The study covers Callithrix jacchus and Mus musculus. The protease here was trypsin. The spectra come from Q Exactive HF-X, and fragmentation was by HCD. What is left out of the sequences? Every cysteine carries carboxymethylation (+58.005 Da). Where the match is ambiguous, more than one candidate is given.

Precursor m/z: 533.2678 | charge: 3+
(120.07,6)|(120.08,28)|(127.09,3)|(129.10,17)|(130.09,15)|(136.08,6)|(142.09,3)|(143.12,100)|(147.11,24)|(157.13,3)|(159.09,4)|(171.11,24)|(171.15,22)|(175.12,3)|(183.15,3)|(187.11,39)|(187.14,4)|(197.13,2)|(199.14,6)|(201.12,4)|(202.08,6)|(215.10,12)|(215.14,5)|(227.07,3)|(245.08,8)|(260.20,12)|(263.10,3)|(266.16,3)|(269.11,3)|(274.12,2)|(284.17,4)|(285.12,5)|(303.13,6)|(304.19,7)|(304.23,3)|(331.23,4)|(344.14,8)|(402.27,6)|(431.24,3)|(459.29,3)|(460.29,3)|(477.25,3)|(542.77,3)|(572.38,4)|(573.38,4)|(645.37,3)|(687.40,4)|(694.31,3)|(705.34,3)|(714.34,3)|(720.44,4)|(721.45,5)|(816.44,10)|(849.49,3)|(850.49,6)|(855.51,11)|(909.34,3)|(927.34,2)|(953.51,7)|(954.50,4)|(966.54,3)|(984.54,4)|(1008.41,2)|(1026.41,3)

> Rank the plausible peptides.
#1 GLEDVMHEDAVAALK (prob. 99%)

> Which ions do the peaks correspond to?
- 129.10: y1-18
- 130.09: y1-17
- 143.12: a2
- 147.11: y1
- 171.11: b2
- 187.11: int. DV-28
- 215.10: int. DV
- 227.07: int. ED-18
- 245.08: int. ED
- 260.20: y2
- 269.11: int. MH
- 331.23: y3
- 344.14: int. EDV
- 402.27: y4
- 477.25: y9^2
- 542.77: y10^2
- 572.38: y6
- 687.40: y7
- 705.34: y13-18^2
- 714.34: y13^2
- 816.44: y8
- 953.51: y9
- 1008.41: b9-18
- 1026.41: b9

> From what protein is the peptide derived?
Disks large homolog 4 (Dlg4, Q62108, Mus musculus), residues 219 to 233 (not unique: other genes encoding it, 4).

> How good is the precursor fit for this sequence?
The m/z calculates to 533.2679, so the error is -0.1 ppm.